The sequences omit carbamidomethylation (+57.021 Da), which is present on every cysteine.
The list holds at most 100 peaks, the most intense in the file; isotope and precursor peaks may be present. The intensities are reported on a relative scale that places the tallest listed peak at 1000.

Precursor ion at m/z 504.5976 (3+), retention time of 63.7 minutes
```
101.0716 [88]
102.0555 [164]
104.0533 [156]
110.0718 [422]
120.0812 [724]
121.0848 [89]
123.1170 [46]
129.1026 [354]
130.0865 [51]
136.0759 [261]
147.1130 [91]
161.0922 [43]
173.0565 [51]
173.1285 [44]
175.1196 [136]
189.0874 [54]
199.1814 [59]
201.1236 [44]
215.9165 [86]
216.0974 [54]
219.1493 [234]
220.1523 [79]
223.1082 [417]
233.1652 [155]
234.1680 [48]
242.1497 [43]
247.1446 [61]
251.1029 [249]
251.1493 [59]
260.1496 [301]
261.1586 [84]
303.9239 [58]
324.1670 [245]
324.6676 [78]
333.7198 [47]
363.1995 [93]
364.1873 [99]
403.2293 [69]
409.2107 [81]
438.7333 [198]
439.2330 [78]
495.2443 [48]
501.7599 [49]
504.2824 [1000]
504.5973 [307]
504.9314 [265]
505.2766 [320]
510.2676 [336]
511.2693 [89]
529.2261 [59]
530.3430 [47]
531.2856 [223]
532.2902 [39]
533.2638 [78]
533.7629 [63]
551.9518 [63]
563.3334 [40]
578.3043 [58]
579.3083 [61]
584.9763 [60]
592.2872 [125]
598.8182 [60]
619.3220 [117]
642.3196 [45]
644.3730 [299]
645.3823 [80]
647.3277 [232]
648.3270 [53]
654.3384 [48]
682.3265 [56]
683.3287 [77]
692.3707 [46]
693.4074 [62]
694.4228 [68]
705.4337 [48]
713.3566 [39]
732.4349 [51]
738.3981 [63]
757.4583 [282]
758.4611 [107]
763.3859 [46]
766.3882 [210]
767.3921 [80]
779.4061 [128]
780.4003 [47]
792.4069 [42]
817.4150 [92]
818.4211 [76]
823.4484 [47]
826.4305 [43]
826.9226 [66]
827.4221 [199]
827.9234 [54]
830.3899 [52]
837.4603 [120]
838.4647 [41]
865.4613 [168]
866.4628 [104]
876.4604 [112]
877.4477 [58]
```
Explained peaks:
110.0718	imm(H)
120.0812	imm(F)
121.0848	imm(F) iso1
136.0759	imm(Y)
175.1196	y1
324.1670	y5++
324.6676	y5++ iso1
363.1995	y3
501.7599	b8++
504.5973	p+++
504.9314	p+++ iso1
510.2676	y4
511.2693	y4 iso1
619.3220	b5
647.3277	y5
648.3270	y5 iso1
738.3981	a6
766.3882	b6
767.3921	b6 iso1
837.4603	a7
838.4647	a7 iso1
865.4613	b7
866.4628	b7 iso1
Peptide: IRDYAFVHFTSR - almost certain
Modifications: none | Calculated mass: 1510.7681 Da | Backbone bonds with an ion: 6 of 11 | Protein: RNA-binding protein 47 (Rbm47, Q91WT8) | Protein positions: 280-291 | Taxon: Mus musculus | Stretches of unproven order: I1-A5, T10-S11

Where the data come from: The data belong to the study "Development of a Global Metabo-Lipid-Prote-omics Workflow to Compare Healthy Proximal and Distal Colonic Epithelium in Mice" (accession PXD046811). This one is from Mus musculus. Recorded for this sample: genotype: wild type; health: healthy. Cleaved with trypsin. The peptide ions were fragmented by HCD; the mass spectrometer was Q Exactive HF-X.